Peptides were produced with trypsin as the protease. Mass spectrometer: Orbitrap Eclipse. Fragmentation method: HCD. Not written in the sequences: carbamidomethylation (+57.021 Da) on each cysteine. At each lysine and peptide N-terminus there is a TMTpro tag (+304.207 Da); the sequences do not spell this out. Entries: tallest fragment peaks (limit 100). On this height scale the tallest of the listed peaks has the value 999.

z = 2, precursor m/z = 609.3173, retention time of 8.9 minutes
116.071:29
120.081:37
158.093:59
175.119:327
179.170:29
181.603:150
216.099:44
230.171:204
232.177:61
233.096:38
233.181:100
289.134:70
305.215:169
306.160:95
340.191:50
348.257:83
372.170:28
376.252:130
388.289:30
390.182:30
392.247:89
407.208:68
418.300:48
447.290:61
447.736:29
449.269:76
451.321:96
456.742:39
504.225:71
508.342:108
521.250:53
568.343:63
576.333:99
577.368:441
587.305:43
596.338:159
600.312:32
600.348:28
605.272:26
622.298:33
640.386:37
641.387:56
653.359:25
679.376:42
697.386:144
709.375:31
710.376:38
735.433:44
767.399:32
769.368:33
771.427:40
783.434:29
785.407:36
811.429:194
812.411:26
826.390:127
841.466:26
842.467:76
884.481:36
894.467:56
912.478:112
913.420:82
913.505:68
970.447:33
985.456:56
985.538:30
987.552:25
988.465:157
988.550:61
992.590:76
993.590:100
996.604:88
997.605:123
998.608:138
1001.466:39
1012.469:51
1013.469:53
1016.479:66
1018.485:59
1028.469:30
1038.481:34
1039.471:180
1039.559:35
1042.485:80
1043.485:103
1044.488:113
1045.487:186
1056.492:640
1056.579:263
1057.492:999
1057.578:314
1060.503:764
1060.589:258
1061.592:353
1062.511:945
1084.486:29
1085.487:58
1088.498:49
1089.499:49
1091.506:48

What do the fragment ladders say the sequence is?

Converting the precursor at m/z 609.3173 (2+) to neutral mass gives 1216.620 Da.

y series | from C-terminus | start H2O + H+ (19.018):
y1 175.119: +156.101 = R
y2 306.160: +131.041 = M
y3 407.208: +101.048 = T
y4 521.250: +114.042 = N
y5 622.298: +101.048 = T
y6 769.368: +147.070 = F
y7 826.390: +57.022 = G
MH+ minus the last y ion: 391.24 = S with the terminal +304.21

b ladder, read from the N-terminal end, beginning with a proton (1.007):
b1 392.247: +391.240 = S with the terminal +304.21
b2 449.269: +57.022 = G
b3 596.338: +147.069 = F
b4 697.386: +101.048 = T
b5 811.429: +114.043 = N
b6 912.478: +101.049 = T
From the last b ion to the whole peptide (MH+ - H2O): 287.14 = a gap, perhaps M + R, or T + W

Matched peptide: SGFTNTMR. Calculated mass: 1216.619 Da.

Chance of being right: 0.99
Annotation: F immonium 120.08, y1-NH3+ 158.09, y1+ 175.12, y2-NH3+ 289.13, cleaved tag 305.22, y2+ 306.16, y3-NH3+ 390.18, b1+ 392.25, y3+ 407.21, b2+ 449.27, y4-NH3+ 504.23, y4+ 521.25, a3+ 568.34, b3+ 596.34, parent-H2O++ 600.31, y5-NH3+ 605.27, y5+ 622.30, b4-H2O+ 679.38, b4+ 697.39, y6+ 769.37, a5+ 783.43, b5+ 811.43, y7+ 826.39, a6+ 884.48, b6-H2O+ 894.47, b6+ 912.48